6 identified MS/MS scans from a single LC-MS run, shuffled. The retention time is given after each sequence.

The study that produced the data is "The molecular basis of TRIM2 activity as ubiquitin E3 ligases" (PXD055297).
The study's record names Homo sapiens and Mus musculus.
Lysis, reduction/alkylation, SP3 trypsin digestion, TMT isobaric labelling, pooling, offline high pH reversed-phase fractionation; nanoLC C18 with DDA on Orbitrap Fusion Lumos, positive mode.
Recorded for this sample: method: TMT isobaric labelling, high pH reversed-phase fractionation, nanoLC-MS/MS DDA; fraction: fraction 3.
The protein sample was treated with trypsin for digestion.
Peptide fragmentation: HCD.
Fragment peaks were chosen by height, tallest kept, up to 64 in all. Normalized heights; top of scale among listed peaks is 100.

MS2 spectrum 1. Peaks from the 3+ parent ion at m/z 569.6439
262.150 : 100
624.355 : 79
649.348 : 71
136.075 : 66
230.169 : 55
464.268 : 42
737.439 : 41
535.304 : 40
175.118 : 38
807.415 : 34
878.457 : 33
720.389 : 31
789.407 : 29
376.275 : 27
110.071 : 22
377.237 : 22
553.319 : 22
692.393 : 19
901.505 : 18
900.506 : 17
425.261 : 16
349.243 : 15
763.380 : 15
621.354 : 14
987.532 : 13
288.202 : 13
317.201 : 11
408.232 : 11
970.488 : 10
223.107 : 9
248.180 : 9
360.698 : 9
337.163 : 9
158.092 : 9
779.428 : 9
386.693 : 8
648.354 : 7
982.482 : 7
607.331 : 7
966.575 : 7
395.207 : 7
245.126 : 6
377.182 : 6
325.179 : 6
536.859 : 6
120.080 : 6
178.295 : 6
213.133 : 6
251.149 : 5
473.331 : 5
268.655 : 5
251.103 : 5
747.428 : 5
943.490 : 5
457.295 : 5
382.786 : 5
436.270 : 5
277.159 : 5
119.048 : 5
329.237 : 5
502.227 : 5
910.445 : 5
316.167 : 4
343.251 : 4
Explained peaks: 175.12 y1 +R | 288.20 y2 +L | 425.26 y3 +H | 213.13 y3²⁺ | 553.32 y4 +Q | 277.16 y4²⁺ | 624.36 y5 +A | 737.44 y6 +L | 900.51 y7 +Y | 987.53 y8 +S | 317.20 b1 +(tmt)-S | 464.27 b2 +F | 535.30 b3 +A | 649.35 b4 +N | 720.39 b5 +A | 807.42 b6 +S | 970.49 b7 +Y | 158.09 y1-NH3 | 408.23 y3-NH3 | 607.33 y5-NH3 | 789.41 b6-H2O | 436.27 a2 | 621.35 a4 | 692.39 a5 | 223.11 internal-SY-CO | 251.10 internal-SY | 251.15 internal-HL | 337.16 internal-AQH | 110.07 H immonium | 120.08 F immonium | 136.08 Y immonium | 230.17 intact tag | 901.51 y7 13C
Proposed peptides:
1. (tmt)-SFANASYLAQHLR (99%)
Recorded at 59.9 min

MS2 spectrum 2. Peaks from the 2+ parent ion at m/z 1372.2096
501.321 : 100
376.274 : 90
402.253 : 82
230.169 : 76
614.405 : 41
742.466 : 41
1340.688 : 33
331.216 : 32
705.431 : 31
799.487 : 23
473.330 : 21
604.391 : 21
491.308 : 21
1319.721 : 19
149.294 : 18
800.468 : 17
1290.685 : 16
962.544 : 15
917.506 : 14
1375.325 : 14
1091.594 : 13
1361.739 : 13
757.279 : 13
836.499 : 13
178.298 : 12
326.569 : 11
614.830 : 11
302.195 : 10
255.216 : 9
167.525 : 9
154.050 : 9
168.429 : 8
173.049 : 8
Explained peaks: 376.27 y1 +K(tmt) | 491.31 y2 +D | 604.39 y3 +L | 705.43 y4 +T | 331.22 b1 +(tmt)-T | 402.25 b2 +A | 501.32 b3 +V | 614.41 b4 +L | 742.47 b5 +Q | 799.49 b6 +G | 962.54 b7 +Y | 1091.59 b8 +E | 1319.72 b10 +LD | 473.33 a3 | 230.17 intact tag
Proposed peptides:
1. (tmt)-TAVLQGYELDASNM(ox)GGWTLDK(tmt) (99%)
Recorded at 82.5 min

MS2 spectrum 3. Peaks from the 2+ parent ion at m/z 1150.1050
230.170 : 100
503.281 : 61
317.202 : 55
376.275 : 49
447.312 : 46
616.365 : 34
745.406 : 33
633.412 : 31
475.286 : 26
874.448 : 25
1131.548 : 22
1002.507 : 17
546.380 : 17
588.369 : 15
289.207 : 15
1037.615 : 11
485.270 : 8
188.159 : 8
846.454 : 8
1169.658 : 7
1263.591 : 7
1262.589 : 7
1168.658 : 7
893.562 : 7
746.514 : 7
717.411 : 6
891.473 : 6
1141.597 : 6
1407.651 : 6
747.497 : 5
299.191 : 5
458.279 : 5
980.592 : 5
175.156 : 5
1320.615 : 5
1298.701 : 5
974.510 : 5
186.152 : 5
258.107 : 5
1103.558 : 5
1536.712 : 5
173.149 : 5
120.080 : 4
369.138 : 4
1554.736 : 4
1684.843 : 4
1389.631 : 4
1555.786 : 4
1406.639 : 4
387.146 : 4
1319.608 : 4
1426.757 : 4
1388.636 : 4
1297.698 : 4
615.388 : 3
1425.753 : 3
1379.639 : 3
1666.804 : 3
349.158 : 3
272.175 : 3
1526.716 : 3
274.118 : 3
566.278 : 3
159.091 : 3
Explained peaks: 376.28 y1 +K(tmt) | 447.31 y2 +A | 546.38 y3 +V | 633.41 y4 +S | 893.56 y6 +FL | 980.59 y7 +S | 1037.62 y8 +G | 1168.66 y9 +M | 1297.70 y10 +E | 1425.75 y11 +Q | 317.20 b1 +(tmt)-S | 503.28 b2 +W | 616.37 b3 +I | 745.41 b4 +E | 874.45 b5 +E | 1002.51 b6 +Q | 1131.55 b7 +E | 1262.59 b8 +M | 1319.61 b9 +G | 1406.64 b10 +S | 1666.80 b12 +FL | 485.27 b2-H2O | 1388.64 b10-H2O | 289.21 a1 | 475.29 a2 | 588.37 a3 | 717.41 a4 | 846.45 a5 | 974.51 a6 | 1103.56 a7 | 1141.60 parent-NH3²⁺ | 258.11 internal-EQ | 120.08 F immonium | 159.09 W immonium | 230.17 intact tag | 1169.66 y9 13C | 1263.59 b8 13C | 1298.70 y10 13C | 1320.62 b9 13C | 1389.63 b10-H2O 13C | 1407.65 b10 13C | 1426.76 y11 13C
Proposed peptides:
1. (tmt)-SWIEEQEMGSFLSVAK(tmt) (99%)
Recorded at 86.6 min

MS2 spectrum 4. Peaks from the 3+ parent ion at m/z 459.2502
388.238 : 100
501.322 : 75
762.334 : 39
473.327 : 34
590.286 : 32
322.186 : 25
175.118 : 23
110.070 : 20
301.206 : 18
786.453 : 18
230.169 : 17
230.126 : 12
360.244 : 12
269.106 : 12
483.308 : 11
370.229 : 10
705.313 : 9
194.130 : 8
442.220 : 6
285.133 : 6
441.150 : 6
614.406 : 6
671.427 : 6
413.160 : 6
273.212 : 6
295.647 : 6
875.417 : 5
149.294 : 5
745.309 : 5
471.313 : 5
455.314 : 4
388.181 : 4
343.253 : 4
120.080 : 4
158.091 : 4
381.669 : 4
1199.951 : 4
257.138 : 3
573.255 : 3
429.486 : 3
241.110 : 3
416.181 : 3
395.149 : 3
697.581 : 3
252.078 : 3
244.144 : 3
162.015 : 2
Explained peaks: 175.12 y1 +R | 322.19 y2 +F | 230.13 y3²⁺ +H | 590.29 y4 +M | 295.65 y4²⁺ | 705.31 y5 +D | 762.33 y6 +G | 381.67 y6²⁺ | 875.42 y7 +L | 301.21 b1 +(tmt)-A | 388.24 b2 +S | 501.32 b3 +L | 614.41 b4 +L | 671.43 b5 +G | 786.45 b6 +D | 158.09 y1-NH3 | 442.22 y3-NH3 | 573.26 y4-NH3 | 745.31 y6-NH3 | 370.23 b2-H2O | 483.31 b3-H2O | 273.21 a1 | 360.24 a2 | 473.33 a3 | 241.11 internal-MH-CO | 257.14 internal-HF-CO | 269.11 internal-MH | 285.13 internal-HF | 441.15 internal-GDMH | 110.07 H immonium | 120.08 F immonium | 230.17 intact tag
Proposed peptides:
1. (tmt)-ASLLGDMHFR (99%)
Recorded at 63.0 min

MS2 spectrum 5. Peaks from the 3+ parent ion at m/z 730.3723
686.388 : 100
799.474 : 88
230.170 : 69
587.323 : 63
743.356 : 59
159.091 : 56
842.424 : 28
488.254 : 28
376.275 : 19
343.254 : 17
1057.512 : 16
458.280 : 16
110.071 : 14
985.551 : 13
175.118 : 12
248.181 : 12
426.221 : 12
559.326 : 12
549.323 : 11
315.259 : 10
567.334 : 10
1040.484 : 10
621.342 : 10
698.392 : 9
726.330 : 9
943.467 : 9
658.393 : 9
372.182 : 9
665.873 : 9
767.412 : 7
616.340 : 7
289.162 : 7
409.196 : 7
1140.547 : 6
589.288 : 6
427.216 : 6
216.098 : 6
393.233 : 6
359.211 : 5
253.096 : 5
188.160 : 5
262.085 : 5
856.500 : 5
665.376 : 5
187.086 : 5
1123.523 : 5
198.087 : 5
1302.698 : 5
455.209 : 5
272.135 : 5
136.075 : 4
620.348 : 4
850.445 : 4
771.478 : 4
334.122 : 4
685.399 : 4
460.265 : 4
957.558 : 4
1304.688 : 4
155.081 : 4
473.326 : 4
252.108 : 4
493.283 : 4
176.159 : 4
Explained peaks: 175.12 y1 +R | 289.16 y2 +N | 426.22 y3 +H | 589.29 y4 +Y | 743.36 y6 +GP | 372.18 y6²⁺ | 842.42 y7 +V | 943.47 y8 +T | 1057.51 y9 +N | 359.21 b1 +(tmt)-E | 488.25 b2 +E | 587.32 b3 +V | 686.39 b4 +V | 799.47 b5 +L | 985.55 b6 +W | 272.14 y2-NH3 | 409.20 y3-NH3 | 726.33 y6-NH3 | 1040.48 y9-NH3 | 1140.55 y10-CH4SO | 559.33 a3 | 658.39 a4 | 771.48 a5 | 957.56 a6 | 155.08 internal-GP | 198.09 internal-NT-H2O | 216.10 internal-NT | 252.11 internal-HN | 262.09 internal-M(ox)N | 334.12 internal-WM(ox) | 110.07 H immonium | 136.08 Y immonium | 159.09 W immonium | 230.17 intact tag
Proposed peptides:
1. (tmt)-EEVVLWM(ox)NTVGPYHNR (99%)
Recorded at 63.5 min

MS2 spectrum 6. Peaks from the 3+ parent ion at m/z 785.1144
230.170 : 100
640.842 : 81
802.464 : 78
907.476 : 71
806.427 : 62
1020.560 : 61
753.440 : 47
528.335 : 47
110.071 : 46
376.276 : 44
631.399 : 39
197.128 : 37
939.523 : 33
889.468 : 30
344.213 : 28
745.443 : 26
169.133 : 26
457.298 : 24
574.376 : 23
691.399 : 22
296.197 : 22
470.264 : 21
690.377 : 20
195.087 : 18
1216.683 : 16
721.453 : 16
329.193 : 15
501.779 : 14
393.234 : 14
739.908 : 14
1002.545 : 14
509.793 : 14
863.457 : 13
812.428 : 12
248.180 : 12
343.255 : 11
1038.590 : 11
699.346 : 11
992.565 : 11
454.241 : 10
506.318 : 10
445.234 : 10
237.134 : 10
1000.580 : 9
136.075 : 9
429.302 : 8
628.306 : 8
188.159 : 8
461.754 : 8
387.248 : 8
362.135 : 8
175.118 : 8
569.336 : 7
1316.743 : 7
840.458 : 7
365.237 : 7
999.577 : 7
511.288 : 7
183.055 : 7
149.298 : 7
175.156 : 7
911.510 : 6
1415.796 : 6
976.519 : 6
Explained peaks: 376.28 y1 +K(tmt) | 574.38 y3 +PT | 631.40 y4 +G | 745.44 y5 +N | 802.46 y6 +G | 939.52 y7 +H | 470.26 y7²⁺ | 1038.59 y8 +V | 569.34 y9²⁺ +V | 344.21 b1 +(tmt)-N | 457.30 b2 +L | 528.34 b3 +A | 691.40 b4 +Y | 806.43 b5 +D | 907.48 b6 +T | 1020.56 b7 +L | 1216.68 b9 +PV | 461.75 y7-NH3²⁺ | 511.29 y8-NH3²⁺ | 889.47 b6-H2O | 1002.55 b7-H2O | 429.30 a2 | 992.57 a7 | 169.13 internal-PV-CO | 195.09 internal-HG | 197.13 internal-PV | 237.13 internal-VH | 296.20 internal-PVV | 110.07 H immonium | 136.08 Y immonium | 230.17 intact tag
Proposed peptides:
1. (tmt)-NLAYDTLPVVVHGNGPTK(tmt) (99%)
Recorded at 64.5 min